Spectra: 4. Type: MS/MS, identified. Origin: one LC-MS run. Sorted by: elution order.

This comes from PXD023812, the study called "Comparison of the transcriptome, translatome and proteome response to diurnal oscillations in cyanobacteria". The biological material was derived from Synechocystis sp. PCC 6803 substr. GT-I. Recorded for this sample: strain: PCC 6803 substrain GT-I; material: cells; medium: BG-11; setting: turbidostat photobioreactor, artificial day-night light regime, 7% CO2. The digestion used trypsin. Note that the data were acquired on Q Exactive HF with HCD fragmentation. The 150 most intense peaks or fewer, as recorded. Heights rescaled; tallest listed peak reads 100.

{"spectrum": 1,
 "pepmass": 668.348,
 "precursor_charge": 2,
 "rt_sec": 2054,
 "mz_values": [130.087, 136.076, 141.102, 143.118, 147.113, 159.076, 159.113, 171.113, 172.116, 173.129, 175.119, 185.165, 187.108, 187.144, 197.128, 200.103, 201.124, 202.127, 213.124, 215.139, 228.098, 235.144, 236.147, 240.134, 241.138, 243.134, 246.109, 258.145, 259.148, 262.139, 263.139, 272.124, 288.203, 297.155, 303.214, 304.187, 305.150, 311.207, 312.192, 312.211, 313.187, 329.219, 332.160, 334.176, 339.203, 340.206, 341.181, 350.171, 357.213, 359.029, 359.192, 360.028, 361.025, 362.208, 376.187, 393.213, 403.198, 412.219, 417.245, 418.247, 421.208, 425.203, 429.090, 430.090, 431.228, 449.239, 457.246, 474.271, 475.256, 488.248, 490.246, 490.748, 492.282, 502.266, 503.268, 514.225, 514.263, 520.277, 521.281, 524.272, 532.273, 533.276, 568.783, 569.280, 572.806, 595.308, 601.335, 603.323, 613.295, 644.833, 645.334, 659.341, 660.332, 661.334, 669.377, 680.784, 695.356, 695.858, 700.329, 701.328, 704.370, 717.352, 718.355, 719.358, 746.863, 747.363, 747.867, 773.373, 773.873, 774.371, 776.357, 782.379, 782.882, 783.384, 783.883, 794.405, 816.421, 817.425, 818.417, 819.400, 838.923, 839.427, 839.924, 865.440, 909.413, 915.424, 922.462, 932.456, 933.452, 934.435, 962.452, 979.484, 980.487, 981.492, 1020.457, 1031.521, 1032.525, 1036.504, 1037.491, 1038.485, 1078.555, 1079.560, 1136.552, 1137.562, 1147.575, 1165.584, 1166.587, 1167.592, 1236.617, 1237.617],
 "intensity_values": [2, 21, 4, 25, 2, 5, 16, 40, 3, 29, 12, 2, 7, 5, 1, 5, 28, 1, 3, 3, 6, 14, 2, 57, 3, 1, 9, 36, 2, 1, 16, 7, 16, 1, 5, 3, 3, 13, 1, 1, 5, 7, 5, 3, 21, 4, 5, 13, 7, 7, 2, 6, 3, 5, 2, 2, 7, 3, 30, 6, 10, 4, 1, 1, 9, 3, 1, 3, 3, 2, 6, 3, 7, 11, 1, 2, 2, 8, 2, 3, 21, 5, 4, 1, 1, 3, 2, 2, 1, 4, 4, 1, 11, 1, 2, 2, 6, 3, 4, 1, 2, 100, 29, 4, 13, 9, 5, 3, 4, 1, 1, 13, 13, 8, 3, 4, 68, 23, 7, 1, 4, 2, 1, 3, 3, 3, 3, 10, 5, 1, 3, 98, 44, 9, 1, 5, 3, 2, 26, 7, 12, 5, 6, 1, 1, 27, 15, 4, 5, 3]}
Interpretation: VASVYVGQN(+0.98)EIR (almost certain)
Molecular formula: C58H94N16O20; Theoretical neutral mass: 1334.6830 Da; Intensity explained: 69%; Protein match: ATP-dependent zinc metalloprotease FtsH 4 (ftsH4, P73437); Organism: Synechocystis sp.; Residues whose order the peaks leave open: none
Identified fragments:
y1: 175.12
y2: 288.20
y3: 417.25
y4: 532.27
y5: 660.33
y6: 717.35
y7: 816.42
y8: 979.48
y8^2: 490.25
y9: 1078.56
y10: 1165.58
y11: 1236.62
b2: 171.11
b3: 258.15
b4: 357.21
b5: 520.28
y4-H2O: 514.26
y6-NH3: 700.33
y6-H2O^2: 350.17
y8-NH3: 962.45
y10-H2O: 1147.58
b3-H2O: 240.13
b4-H2O: 339.20
b5-H2O: 502.27
b6-H2O: 601.34
a2: 143.12
a4: 329.22
a5: 492.28
parent-H2O^2: 659.34
AS internal: 159.08
SV-CO internal: 159.11
SV internal: 187.11
EI-CO internal: 215.14
VY-CO internal: 235.14
EI internal: 243.13
VY internal: 263.14
VYV internal: 362.21
ASVY internal: 421.21
SVYV internal: 449.24
immonium Y: 136.08
b2 M+1: 172.12
VY-CO internal M+1: 236.15
b3-H2O M+1: 241.14
b3 M+1: 259.15
b4-H2O M+1: 340.21
y3 M+1: 418.25
y8^2 M+1: 490.75
b5-H2O M+1: 503.27
b5 M+1: 521.28
y4 M+1: 533.28
y5 M+1: 661.33
y6-NH3 M+1: 701.33
y6 M+1: 718.36
y6 M+2: 719.36
y7 M+1: 817.43
y8 M+1: 980.49
y8 M+2: 981.49
y9 M+1: 1079.56
y10 M+1: 1166.59
y10 M+2: 1167.59
y11 M+1: 1237.62

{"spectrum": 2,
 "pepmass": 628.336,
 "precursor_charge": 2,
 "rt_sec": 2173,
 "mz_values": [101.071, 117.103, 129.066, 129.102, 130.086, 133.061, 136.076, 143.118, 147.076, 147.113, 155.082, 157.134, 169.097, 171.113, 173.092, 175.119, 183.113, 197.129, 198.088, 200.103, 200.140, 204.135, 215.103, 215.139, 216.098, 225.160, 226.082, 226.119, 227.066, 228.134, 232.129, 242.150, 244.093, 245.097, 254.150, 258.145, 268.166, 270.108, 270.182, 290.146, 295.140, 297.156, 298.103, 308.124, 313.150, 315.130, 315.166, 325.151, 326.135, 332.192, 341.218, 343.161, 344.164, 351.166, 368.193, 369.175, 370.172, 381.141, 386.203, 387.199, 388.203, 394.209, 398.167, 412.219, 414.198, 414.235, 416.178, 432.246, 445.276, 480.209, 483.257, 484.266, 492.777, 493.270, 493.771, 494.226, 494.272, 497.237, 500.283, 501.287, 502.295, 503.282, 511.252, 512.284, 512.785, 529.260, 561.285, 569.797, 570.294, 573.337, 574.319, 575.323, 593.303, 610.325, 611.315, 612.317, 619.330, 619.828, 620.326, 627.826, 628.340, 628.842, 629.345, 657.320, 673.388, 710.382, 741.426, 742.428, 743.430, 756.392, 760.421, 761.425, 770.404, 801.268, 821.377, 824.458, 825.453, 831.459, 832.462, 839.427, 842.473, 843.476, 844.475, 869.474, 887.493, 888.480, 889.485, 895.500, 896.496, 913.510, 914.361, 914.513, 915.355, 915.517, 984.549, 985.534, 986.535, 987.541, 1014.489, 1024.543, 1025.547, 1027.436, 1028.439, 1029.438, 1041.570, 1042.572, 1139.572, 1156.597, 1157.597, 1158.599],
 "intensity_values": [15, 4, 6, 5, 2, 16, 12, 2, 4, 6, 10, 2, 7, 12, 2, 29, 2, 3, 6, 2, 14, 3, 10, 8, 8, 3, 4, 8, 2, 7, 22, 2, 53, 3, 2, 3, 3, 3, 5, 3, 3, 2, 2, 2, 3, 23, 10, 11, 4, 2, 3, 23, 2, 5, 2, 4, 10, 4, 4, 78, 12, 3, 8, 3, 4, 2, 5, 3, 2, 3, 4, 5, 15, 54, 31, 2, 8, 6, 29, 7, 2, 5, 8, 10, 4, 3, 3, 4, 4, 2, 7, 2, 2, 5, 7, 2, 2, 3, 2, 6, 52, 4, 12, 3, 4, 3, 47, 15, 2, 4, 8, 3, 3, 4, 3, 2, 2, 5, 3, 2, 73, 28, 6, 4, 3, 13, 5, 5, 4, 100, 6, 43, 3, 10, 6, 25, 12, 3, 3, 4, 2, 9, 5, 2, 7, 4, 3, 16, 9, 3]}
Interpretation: VN(+0.98)QATLQIPDR (almost certain)
Molecular formula: C53H90N16O19; Theoretical neutral mass: 1254.6568 Da; Intensity explained: 62%; Protein match: Slr0552 protein (slr0552, Q55514); Organism: Synechocystis sp.; Residues whose order the peaks leave open: L6-Q7
Identified fragments:
y1: 175.12
y2: 290.15
y3: 387.20
y4: 500.28
y6: 741.43
y7: 842.47
y8: 913.51
y9: 1041.57
y10: 1156.60
b2: 215.10
b3: 343.16
b4: 414.20
b7: 756.39
b8: 869.47
y3-NH3: 370.17
y4-NH3: 483.26
y7-H2O: 824.46
y7-NH3: 825.45
y8-H2O: 895.50
y9-NH3: 1024.54
y9-H2O^2: 512.28
y10-NH3: 1139.57
y10-H2O^2: 569.80
b3-H2O: 325.15
b3-NH3: 326.14
b5-H2O: 497.24
b6-H2O: 610.33
a3: 315.17
a4: 386.20
parent-H2O^2: 619.33
parent-NH3^2: 619.83
parent^2: 628.34
AT-H2O internal: 155.08
AT internal: 173.09
TL-H2O internal: 197.13
QA internal: 200.10
TL internal: 215.14
N(+0.98)Q-CO internal: 216.10
LQ internal: 242.15
N(+0.98)Q internal: 244.09
N(+0.98)QA internal: 315.13
QATL internal: 414.24
N(+0.98)QAT internal: 416.18
immonium Q: 101.07
N(+0.98)Q internal M+1: 245.10
b3 M+1: 344.16
y3 M+1: 388.20
y4 M+1: 501.29
y4 M+2: 502.30
y9-H2O^2 M+1: 512.79
y10-H2O^2 M+1: 570.29
parent-NH3^2 M+1: 620.33
parent^2 M+1: 628.84
y6 M+1: 742.43
y6 M+2: 743.43
y7 M+1: 843.48
y7 M+2: 844.48
y8-H2O M+1: 896.50
y8 M+1: 914.51
y8 M+2: 915.52
y9-NH3 M+1: 1025.55
y9 M+1: 1042.57
y10 M+1: 1157.60
y10 M+2: 1158.60

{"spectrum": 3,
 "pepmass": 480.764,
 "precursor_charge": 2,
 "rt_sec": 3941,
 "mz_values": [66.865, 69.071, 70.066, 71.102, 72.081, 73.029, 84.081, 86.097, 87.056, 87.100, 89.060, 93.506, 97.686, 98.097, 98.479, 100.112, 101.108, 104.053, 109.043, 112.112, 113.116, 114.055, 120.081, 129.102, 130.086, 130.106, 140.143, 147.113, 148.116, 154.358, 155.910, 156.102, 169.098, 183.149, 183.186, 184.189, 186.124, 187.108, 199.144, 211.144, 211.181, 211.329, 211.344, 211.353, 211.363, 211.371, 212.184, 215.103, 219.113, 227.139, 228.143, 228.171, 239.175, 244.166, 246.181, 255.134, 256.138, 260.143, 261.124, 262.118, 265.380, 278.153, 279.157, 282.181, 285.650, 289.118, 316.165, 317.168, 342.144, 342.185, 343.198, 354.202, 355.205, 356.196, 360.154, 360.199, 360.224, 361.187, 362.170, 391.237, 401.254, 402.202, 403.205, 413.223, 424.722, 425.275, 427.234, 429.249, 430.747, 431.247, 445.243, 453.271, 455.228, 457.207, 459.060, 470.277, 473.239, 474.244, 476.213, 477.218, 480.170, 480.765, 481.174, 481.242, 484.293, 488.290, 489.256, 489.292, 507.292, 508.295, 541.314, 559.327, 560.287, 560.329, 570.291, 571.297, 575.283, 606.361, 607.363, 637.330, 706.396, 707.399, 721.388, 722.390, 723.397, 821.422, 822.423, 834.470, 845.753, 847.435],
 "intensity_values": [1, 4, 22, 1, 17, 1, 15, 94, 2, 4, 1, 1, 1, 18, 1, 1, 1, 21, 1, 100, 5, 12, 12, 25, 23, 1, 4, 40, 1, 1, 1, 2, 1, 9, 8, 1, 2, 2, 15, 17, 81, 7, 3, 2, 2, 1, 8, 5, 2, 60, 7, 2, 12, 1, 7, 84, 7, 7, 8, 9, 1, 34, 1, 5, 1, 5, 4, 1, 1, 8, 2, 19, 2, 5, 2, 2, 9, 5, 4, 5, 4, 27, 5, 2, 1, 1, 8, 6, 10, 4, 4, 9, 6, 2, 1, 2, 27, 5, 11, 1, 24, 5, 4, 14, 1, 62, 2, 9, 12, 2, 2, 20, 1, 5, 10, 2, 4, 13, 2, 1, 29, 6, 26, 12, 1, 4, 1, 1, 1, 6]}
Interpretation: (+26.02)-IDFAPLMK (highly likely)
Theoretical neutral mass: 959.5150 Da; Intensity explained: 65%; Protein match: Transcription regulator LexA (lexA, P73722); Organism: Synechocystis sp.; Residues whose order the peaks leave open: none
Identified fragments:
y1: 147.11
y2: 278.15
y3: 391.24
y4: 488.29
y5: 559.33
y6: 706.40
y7: 821.42
b2: 255.13
b3: 402.20
b4: 473.24
b5: 570.29
y1-H2O: 129.10
y1-NH3: 130.09
y2-H2O: 260.14
y2-NH3: 261.12
y4-H2O: 470.28
b4-H2O: 455.23
a1: 112.11
a2: 227.14
a4: 445.24
parent^2: 480.77
AP internal: 169.10
PL-CO internal: 183.15
PL internal: 211.14
FA internal: 219.11
APL internal: 282.18
FAP internal: 316.17
PLM internal: 342.19
APLM internal: 413.22
FAPL internal: 429.25
immonium P: 70.07
immonium K-NH3: 84.08
immonium L/I: 86.10
immonium K: 101.11
immonium M: 104.05
immonium F: 120.08
immonium L/I M+1: 87.10
a1 M+1: 113.12
y1-H2O M+1: 130.11
y1 M+1: 148.12
a2 M+1: 228.14
b2 M+1: 256.14
y2 M+1: 279.16
FAP internal M+1: 317.17
b3 M+1: 403.21
b4 M+1: 474.24
y4 M+1: 489.29
y5 M+1: 560.33
b5 M+1: 571.30
y6 M+1: 707.40
y7 M+1: 822.42

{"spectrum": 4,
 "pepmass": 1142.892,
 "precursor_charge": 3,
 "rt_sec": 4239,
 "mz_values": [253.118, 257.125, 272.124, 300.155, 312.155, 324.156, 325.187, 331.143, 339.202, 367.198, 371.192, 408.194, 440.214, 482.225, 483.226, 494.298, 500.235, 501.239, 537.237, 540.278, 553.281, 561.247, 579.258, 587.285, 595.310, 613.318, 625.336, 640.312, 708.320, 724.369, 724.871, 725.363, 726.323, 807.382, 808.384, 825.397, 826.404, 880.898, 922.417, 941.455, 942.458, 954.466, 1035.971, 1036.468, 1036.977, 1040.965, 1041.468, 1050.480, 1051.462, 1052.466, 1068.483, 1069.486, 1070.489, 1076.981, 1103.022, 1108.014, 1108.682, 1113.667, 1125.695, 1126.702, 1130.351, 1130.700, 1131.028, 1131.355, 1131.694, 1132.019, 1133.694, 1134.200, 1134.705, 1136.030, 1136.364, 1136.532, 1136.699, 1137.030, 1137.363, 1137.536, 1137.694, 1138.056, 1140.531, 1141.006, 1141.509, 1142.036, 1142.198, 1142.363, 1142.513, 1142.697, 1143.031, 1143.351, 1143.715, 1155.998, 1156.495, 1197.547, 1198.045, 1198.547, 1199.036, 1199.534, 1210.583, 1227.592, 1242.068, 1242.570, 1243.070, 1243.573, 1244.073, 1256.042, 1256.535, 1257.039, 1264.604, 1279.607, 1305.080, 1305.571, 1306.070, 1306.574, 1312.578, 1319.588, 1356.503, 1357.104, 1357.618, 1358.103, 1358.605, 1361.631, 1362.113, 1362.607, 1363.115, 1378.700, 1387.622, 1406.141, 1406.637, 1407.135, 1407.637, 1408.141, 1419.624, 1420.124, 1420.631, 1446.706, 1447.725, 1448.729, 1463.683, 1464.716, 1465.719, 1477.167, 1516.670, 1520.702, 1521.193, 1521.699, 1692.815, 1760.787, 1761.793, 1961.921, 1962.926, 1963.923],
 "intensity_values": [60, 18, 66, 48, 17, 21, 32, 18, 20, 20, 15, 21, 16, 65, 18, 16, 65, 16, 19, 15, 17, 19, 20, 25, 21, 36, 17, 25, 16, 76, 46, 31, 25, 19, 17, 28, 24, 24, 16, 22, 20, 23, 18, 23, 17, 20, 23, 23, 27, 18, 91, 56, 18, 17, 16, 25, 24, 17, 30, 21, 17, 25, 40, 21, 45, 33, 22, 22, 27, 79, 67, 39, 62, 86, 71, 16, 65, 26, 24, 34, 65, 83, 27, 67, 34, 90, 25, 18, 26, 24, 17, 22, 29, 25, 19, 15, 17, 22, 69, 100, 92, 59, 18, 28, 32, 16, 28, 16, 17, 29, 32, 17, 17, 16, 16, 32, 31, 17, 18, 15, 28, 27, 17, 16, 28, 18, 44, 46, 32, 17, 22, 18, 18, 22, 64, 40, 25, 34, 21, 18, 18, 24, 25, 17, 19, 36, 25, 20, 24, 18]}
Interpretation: MAQTFFVNEPVLSPMPVQSQGQTQQQSLASF via the M+1 peak (highly likely)
Molecular formula: C151H233N39O48S2; Theoretical neutral mass: 3424.6432 Da; Intensity explained: 19%; Protein match: Sll1039 protein (sll1039, P72738); Organism: Synechocystis sp.; Residues whose order the peaks leave open: M1-Q3, T4-F5, N8-E9, P10-V11, L12-S13, P14-M15, P16-L28, S30-F31
Identified fragments:
y2: 253.12
y3: 324.16
y18: 1961.92
b3: 331.14
b5: 579.26
b6: 726.32
b7: 825.40
b9: 1068.48
b11: 1264.60
b13: 1464.72
b15: 1692.82
y14-NH3: 1520.70
b5-H2O: 561.25
b6-H2O: 708.32
b7-H2O: 807.38
b8-NH3: 922.42
b9-H2O: 1050.48
b9-NH3: 1051.46
b13-H2O: 1446.71
PVQ internal: 325.19
VNEP internal: 440.21
PVLSP internal: 494.30
PVQSQ internal: 540.28
PMPVQ internal: 553.28
PVLSPM internal: 625.34
PMPVQS internal: 640.31
b7-H2O M+1: 808.38
b7 M+1: 826.40
b9-NH3 M+1: 1052.47
b9 M+1: 1069.49
b9 M+2: 1070.49
b13 M+1: 1465.72
y14-NH3 M+1: 1521.70
y18 M+1: 1962.93
y18 M+2: 1963.92